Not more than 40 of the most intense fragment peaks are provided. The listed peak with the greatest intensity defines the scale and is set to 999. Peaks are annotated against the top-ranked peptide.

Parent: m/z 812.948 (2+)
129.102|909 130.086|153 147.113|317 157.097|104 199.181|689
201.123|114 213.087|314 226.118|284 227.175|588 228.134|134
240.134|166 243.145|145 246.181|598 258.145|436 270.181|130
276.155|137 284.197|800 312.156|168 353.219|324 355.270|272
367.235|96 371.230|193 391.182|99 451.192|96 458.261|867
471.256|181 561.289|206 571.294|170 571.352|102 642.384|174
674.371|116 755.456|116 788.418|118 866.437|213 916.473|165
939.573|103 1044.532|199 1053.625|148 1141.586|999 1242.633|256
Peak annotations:
ion	m/z
y1-H2O	129.102
y1-NH3	130.086
y1	147.113
int GV	157.097
a2	199.181
int VT	201.123
int PGA	226.118
b2	227.175
y2-H2O	258.145
int LGV	270.181
y2	276.155
b3	284.197
int LGVT	371.230
y3	391.182
y5	561.289
y12++	571.294
y6	674.371
y7	788.418
y9	916.473
y11	1044.532
y12	1141.586
y13	1242.633
Likeliest peptide: ILGVTPGAGANLGLDEK [firm, 99%]
Mods: none
Molecular formula: C71H121N19O24
Monoisotopic mass: 1623.8832 Da
Bond coverage: 12 of 16
Source protein: General L-amino acid-binding periplasmic protein AapJ (aapJ_3, A0ABR4RH99)
Position in protein: 274-290
Species: Bordetella bronchiseptica
Stretches of unproven order: G7-A8, G9-A10, G13-L14
Probable second peptide in the scan: INKDVNALLALPDVK [z=2] - b2 228.134, y2 246.181, y4 458.261, b4 471.256, y6 642.384, y10 1053.625

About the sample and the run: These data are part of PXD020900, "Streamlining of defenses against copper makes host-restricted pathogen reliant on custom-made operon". The sample was obtained from Bordetella bronchiseptica. Conditions of this sample: material: cells; medium: Stainer-Scholte medium. The peptides result from digestion with trypsin. Analysis was carried out on Q Exactive.